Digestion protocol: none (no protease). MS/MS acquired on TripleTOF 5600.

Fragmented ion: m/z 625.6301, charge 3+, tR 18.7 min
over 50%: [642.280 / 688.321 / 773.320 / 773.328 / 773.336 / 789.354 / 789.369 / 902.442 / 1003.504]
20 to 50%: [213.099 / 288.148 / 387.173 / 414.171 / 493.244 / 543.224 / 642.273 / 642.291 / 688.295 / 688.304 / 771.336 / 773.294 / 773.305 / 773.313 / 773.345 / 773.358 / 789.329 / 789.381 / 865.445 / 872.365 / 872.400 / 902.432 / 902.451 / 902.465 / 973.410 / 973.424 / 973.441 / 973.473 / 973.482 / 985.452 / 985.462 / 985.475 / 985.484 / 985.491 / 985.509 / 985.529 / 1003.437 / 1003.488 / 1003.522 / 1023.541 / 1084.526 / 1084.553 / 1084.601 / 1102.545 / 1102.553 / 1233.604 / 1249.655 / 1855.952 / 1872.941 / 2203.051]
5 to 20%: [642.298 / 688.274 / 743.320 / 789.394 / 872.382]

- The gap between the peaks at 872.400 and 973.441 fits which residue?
  That is a gap of 101.041, so it matches threonine (T) (residue mass 101.048).

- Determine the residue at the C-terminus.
  Residue: glycine (G).

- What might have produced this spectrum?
  #1 MRPSTDTITVMVENSHG (almost certain)

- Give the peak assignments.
  213.10 [y2+]; 288.15 [b2+]; 387.17 [y7++]; 414.17 [y4+]; 493.24 [b9-H2O++]; 543.22 [y5+]; 642.28 [y6+]; 688.30 [b6+]; 771.34 [b7-H2O+]; 773.33 [y7+]; 789.35 [b7+]; 872.40 [y8+]; 902.44 [b8+]; 973.44 [y9+]; 985.48 [b9-H2O+]; 1003.49 [b9+]; 1084.55 [b10-H2O+]; 1102.55 [b10+]; 1233.60 [b11+]

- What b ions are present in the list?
  b2, b6, b7, b8, b9, b10 and b11.

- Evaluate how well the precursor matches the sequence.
  The mass error is +1.2 ppm, as the calculated m/z is 625.6294.